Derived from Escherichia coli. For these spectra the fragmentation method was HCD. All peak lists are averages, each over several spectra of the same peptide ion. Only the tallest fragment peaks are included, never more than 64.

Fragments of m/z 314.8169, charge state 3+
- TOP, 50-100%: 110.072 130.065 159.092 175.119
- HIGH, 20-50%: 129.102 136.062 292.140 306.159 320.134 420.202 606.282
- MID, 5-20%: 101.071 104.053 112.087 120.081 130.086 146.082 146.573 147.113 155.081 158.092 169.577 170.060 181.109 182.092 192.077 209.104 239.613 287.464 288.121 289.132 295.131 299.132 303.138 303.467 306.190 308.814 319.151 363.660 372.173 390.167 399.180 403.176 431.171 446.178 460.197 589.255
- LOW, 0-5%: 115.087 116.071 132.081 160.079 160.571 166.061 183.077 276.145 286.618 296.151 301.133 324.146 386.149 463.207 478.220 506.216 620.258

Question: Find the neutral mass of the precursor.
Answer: By the relation M = (m/z − 1.00728) × 3, M is 941.429 Da.

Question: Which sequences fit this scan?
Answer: QAHWNMR
Confidence in the match: almost certain

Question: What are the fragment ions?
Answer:
a1+	101.071
imm(M)	104.053
imm(H)	110.072
imm(R-NH3)	112.087
y1-NH3+	158.092
imm(W)	159.092
b3-H2O++	160.079
b3-NH3++	160.571
y1+	175.119
int(AH-CO)	181.109
b2-H2O+	182.092
b2-NH3+	183.077
int(AH)	209.104
y2-NH3+	289.132
y4-NH3++	295.131
int(HW-CO)	296.151
int(WN)	301.133
y2+	306.159
parent-H2O+++	308.814
b3-NH3+	320.134
int(HW)	324.146
y5-NH3++	363.660
y5++	372.173
y6-NH3++	399.180
y3-NH3+	403.176
y3+	420.202
b4-NH3+	506.216
y4-NH3+	589.255
y4+	606.282
b5-NH3+	620.258

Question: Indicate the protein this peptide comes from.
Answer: DNA protection during starvation protein (dps, P0ABT2), residues 49 to 55.

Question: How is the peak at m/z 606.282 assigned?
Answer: Ion: y4+. m/z: 606.282. Corresponds to the last 4 residues (WNMR), charge 1+.

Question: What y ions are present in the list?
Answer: y1, y2, y3, y4 and y5.